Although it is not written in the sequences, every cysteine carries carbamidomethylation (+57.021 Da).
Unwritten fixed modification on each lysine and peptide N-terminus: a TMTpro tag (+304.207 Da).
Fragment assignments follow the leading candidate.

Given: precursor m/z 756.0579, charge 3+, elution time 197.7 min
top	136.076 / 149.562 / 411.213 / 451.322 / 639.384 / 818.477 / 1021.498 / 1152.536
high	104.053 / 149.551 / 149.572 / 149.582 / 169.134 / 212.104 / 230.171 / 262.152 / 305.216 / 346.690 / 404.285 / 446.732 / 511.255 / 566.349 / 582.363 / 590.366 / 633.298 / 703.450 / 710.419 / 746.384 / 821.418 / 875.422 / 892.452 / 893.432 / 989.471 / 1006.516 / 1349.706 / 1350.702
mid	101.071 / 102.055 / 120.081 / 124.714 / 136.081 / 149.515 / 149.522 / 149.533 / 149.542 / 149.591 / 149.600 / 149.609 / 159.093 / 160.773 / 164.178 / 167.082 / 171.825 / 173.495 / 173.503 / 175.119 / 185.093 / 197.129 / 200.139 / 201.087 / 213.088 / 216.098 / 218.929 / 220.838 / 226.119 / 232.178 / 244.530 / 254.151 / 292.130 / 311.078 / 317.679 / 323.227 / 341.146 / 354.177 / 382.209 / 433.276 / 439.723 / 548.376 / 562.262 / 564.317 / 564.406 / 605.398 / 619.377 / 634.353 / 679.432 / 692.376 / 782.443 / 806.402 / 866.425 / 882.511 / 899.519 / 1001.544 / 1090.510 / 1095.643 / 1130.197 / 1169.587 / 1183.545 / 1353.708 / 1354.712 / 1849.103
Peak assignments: 451.322 = y1 +K, 582.363 = y2 +M, 639.384 = y3 +G, 710.419 = y4 +A, 1001.544 = y6 +YQ, 433.276 = b1 +Q, 564.317 = b2 +M, 692.376 = b3 +Q, 821.418 = b4 +E, 892.452 = b5 +A, 1021.498 = b6 +E, 1152.536 = b7 +M, 875.422 = b5-NH3, 101.071 = immonium Q, 102.055 = immonium E, 104.053 = immonium M, 136.076 = immonium Y, 305.216 = cleaved tag
First choice: QMQEAEMIYQAGMK - 99%
Elemental formula: C85[13C]14H162N20[15N]4O29S3; Calculated monoisotopic mass: 2265.1453 Da; Matched intensity: 29%; Bond coverage: 12 of 13; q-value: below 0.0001; From protein: Protein sel-1 homolog 1 (Sel1l, Q9Z2G6); Location: 175-188; Organism: Mus musculus
Likely interfering peptide: GSGQGDSLYPVGYLDK (3+), giving 566.349 = y2, 634.353 = b4, 679.432 = y3, 806.402 = b6, 893.432 = b7, 899.519 = y5, 1006.516 = b8, 1095.643 = y7, 1169.587 = b9

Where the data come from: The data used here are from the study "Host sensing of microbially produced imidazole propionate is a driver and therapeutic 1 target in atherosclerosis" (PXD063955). Sample origin: Mus musculus. Digestion of the proteins employed trypsin. Acquired on Orbitrap Fusion with HCD.